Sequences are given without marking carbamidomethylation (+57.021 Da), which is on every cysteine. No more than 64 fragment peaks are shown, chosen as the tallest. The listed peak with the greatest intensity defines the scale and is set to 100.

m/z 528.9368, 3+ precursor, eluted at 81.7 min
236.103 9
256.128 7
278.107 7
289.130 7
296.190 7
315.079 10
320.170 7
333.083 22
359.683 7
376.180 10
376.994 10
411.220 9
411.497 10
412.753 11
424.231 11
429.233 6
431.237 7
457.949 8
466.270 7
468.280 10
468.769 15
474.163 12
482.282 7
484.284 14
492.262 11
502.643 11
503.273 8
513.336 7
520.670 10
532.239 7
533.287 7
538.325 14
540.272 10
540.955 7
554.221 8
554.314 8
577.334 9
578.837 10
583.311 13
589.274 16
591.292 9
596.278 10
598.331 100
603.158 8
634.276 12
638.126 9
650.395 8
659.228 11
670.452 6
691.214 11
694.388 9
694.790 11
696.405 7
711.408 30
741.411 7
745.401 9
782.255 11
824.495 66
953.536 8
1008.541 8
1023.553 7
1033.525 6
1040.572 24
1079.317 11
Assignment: DGCVLSELINSLHK
Match confidence: 0.99
Alternatives: none
Chemical formula: C67H113N19O23S | Intensity explained: 43% | Bonds covered: 8 of 13 | Observed mass: 1583.789 Da | Residues whose order the peaks leave open: D1-C3, S11-K14
Explained peaks:
- y5, 598.331
- y7, 824.495
- y6, 711.408
- y9, 1040.572
- b3, 333.083
- y8-NH3²⁺, 468.769
- y4, 484.284
- y7²⁺, 412.753
- b3-H2O, 315.079
- y10²⁺, 577.334
- y6-NH3, 694.388
- y8, 953.536
- y4-H2O, 466.270
- y9-NH3, 1023.553
- internal VLSE, 429.233

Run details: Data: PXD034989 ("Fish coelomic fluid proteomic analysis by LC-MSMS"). The protease here was trypsin. The instrument was timsTOF Pro.